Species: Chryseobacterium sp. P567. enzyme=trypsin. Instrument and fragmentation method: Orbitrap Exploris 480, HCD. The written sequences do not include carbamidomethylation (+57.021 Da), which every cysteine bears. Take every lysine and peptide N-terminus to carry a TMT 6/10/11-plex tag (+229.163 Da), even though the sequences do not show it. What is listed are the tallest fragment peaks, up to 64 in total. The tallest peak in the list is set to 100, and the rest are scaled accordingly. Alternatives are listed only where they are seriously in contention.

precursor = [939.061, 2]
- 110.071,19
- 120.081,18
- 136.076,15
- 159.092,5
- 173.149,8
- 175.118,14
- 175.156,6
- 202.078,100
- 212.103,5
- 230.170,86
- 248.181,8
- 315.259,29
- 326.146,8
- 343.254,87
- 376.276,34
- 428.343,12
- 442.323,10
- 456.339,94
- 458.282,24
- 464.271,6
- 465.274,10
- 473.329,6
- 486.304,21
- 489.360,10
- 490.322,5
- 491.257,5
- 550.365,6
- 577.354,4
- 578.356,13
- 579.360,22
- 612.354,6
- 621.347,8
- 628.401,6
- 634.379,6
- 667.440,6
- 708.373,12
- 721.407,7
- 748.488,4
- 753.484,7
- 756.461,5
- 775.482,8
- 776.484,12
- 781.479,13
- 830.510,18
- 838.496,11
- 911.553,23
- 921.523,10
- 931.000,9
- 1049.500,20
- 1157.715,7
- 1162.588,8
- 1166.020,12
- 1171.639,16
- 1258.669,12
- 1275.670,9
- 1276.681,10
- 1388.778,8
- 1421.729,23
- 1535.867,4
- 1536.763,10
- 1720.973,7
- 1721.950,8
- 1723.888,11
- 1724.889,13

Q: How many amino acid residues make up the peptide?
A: 13 residues long.

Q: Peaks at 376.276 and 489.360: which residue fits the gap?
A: The distance between the peaks is 113.084, which fits the residue mass of leucine or isoleucine (L/I), 113.084.

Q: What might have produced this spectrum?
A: LFGSSPESQLIIK (98%)

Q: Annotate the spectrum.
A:
m/z 120.081: Imm-F
m/z 230.170: tag ion
m/z 315.259: a1
m/z 343.254: b1
m/z 376.276: y1
m/z 489.360: y2
m/z 490.322: b2
m/z 634.379: b4
m/z 721.407: b5
m/z 1162.588: b9
m/z 1275.670: b10
m/z 1276.681: b10 isotope
m/z 1388.778: b11

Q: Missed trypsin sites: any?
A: None.